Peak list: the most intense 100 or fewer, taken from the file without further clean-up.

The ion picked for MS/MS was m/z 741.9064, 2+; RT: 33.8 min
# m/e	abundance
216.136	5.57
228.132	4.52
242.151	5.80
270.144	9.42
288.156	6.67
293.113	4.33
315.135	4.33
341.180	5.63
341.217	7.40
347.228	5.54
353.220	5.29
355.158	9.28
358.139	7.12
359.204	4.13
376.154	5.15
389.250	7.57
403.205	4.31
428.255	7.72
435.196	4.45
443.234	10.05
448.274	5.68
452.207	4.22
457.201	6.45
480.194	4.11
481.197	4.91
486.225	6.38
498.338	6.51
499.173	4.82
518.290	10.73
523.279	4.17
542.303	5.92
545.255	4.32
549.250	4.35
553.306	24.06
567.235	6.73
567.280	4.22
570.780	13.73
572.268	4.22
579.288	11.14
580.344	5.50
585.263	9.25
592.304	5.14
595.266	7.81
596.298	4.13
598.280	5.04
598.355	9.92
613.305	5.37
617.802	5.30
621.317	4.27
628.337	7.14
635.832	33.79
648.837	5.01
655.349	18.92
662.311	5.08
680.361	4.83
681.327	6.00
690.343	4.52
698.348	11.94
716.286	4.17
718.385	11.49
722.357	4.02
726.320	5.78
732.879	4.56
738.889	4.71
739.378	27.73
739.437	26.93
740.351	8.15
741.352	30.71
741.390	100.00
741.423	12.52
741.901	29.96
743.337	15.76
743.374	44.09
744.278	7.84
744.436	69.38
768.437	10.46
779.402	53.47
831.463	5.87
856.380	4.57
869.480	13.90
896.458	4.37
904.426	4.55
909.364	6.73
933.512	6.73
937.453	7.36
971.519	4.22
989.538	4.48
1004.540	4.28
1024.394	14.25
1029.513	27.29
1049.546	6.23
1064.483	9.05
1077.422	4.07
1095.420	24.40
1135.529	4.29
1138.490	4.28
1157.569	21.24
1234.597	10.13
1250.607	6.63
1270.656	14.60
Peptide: LVLQC[+57.0215]TLHETIR
Certainty: secure
Other contenders: none
Calculated mass: 1481.8024 Da
Precursor mass error: -2.8 ppm
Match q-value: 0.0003
Observed mass: 1481.798 Da
Order not shown by the fragments: L1-V2, T10-R12
Annotation: VLQ internal at 341.217 | y3 at 389.250 | y4 at 518.290 | y9-NH3^2 at 570.780 | y9^2 at 579.288 | y10^2 at 635.832 | y5 at 655.349 | b6-NH3 at 698.348 | prec^2 at 741.901 | y6 at 768.437 | y7 at 869.480 | y8 at 1029.513 | y9 at 1157.569 | y10 at 1270.656

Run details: Source organism: Arabidopsis thaliana. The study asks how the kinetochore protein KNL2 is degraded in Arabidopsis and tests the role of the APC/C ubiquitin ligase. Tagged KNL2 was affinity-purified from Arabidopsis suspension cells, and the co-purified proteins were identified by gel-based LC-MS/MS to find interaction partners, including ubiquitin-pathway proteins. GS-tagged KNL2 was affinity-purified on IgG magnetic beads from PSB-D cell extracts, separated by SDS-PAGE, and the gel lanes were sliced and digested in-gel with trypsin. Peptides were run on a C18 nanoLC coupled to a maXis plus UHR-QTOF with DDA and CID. Conditions of this sample: extract: IgG bead affinity purification, in-gel tryptic digest. The protease here was trypsin. The mass spectrometer was maXis.